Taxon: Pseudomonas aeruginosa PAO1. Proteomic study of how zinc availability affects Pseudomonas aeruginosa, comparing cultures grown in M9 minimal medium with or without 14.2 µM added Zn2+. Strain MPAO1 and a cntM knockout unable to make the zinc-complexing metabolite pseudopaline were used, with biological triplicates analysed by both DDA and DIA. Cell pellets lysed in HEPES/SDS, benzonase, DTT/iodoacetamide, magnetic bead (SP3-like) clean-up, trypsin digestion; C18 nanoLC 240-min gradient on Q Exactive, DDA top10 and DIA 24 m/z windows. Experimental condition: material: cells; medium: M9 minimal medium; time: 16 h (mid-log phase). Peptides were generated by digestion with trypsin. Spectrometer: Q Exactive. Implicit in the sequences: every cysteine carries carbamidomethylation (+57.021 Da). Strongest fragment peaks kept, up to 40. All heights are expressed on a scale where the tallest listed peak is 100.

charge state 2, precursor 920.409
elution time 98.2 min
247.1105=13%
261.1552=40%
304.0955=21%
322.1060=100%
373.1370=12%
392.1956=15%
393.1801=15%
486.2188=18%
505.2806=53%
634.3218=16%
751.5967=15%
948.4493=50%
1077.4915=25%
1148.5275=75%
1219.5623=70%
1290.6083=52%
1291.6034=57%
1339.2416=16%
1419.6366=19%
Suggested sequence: SSM[Oxidation]VEAAAEANEELMNK (99%)
Mods: oxidation on M3 | Molecular formula: C73H122N20O31S2 | Matched intensity: 93% | Cleavages seen: 11 of 16 | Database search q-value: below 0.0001 | Source protein: Elongation factor G 1 (fusA, Q9HWD2) | Residues: 220-236 | Protein's organism: Pseudomonas aeruginosa | Observed mass: 1838.803 Da | Order not shown by the fragments: S1-M3, A10-E12, N16-K17
Labelled peaks: [(247.1105, "int. M[Oxidation]V"), (261.1552, "y2"), (304.0955, "b3-H2O"), (322.1060, "b3"), (373.1370, "int. NEE"), (392.1956, "y3"), (486.2188, "b5-CH4SO"), (505.2806, "y4"), (634.3218, "y5"), (948.4493, "y8"), (1077.4915, "y9"), (1148.5275, "y10"), (1219.5623, "y11"), (1290.6083, "y12"), (1291.6034, "y12 iso1"), (1419.6366, "y13")]